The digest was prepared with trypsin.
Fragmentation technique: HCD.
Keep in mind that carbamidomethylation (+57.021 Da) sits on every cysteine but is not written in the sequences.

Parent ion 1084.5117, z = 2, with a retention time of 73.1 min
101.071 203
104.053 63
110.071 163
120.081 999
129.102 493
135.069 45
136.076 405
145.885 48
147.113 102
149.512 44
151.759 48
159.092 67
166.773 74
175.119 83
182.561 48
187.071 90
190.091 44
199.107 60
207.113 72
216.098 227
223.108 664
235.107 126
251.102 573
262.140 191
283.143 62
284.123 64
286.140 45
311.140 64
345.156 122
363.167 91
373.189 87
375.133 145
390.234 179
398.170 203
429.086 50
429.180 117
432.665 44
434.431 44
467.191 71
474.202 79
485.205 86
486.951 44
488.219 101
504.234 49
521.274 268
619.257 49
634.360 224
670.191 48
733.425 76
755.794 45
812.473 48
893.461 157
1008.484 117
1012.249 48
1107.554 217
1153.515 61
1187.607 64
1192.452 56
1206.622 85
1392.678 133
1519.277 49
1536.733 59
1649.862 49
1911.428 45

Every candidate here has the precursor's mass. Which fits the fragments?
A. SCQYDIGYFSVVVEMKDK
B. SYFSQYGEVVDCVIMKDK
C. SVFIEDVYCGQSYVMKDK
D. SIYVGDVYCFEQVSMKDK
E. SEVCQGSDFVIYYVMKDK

Selected: B, SYFSQYGEVVDCVIMKDK. The b and y ions that match come to 4 for A, 14 for B, 4 for C, 4 for D and 4 for E.

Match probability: 99%
Marked peaks: 101.071 is imm Q | 104.053 is imm M | 120.081 is imm F | 129.102 is y1-H2O+ | 136.076 is imm Y | 147.113 is y1+ | 187.071 is internal GE | 207.113 is internal FS-CO | 216.098 is internal SQ | 223.108 is a2+ | 235.107 is internal FS | 251.102 is b2+ | 262.140 is y2+ | 283.143 is internal YF-CO | 286.140 is internal GEV | 311.140 is internal YF | 345.156 is internal FSQ-H2O | 363.167 is internal FSQ | 373.189 is internal CVI | 375.133 is internal VDC | 390.234 is y3+ | 398.170 is b3+ | 467.191 is b4-H2O+ | 474.202 is internal VVDC | 485.205 is b4+ | 488.219 is internal DCVI | 504.234 is internal CVIM | 521.274 is y4+ | 634.360 is y5+ | 733.425 is y6+ | 893.461 is y7+ | 1008.484 is y8+ | 1107.554 is y9+ | 1206.622 is y10+ | 1392.678 is y12+